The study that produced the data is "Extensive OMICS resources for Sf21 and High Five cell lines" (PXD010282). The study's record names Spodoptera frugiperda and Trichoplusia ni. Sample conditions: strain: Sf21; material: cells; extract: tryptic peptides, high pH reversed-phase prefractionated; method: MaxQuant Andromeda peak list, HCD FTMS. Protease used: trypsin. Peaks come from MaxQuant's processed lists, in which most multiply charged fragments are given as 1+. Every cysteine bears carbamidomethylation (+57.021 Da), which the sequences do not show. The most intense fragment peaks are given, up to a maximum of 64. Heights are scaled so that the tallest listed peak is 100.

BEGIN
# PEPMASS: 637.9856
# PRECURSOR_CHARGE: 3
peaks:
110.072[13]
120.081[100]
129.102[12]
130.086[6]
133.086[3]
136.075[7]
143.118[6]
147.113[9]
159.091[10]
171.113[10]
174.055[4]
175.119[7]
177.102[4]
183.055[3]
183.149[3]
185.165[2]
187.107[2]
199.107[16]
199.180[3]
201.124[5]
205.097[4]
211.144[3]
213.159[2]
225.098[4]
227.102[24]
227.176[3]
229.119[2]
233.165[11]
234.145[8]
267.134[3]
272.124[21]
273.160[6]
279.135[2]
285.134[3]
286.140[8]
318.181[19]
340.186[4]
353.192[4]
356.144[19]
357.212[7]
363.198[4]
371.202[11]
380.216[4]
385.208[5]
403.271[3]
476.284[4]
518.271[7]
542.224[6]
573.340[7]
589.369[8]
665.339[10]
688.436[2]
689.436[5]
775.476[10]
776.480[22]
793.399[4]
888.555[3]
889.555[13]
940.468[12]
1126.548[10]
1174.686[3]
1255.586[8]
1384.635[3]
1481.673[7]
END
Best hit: LGFIPEEWFQFFHSK
Posterior probability: 0.50
Other contenders: LGFLPEEWFQFFHSK [0.50]
I/L variants: identical fragment masses.
Neutral mass: 1910.935 Da
Peak assignments, taking the likeliest candidate: 110.072 -> imm(H), 120.081 -> imm(F), 129.102 -> y1-H2O, 130.086 -> y1-NH3, 143.118 -> a2, 147.113 -> y1, 159.091 -> imm(W), 171.113 -> b2, 177.102 -> y3-H2O++, 183.149 -> internal-IP-CO, 199.107 -> internal-PE-CO, 205.097 -> internal-GF, 211.144 -> internal-IP, 225.098 -> internal-HS, 227.102 -> internal-PE, 234.145 -> y2, 285.134 -> internal-FH, 318.181 -> b3, 340.186 -> internal-IPE, 353.192 -> y3-H2O, 356.144 -> internal-PEE, 371.202 -> y3, 518.271 -> y4, 542.224 -> internal-PEEW, 665.339 -> y5, 793.399 -> y6, 940.468 -> y7, 1126.548 -> y8, 1255.586 -> y9, 1384.635 -> y10, 1481.673 -> y11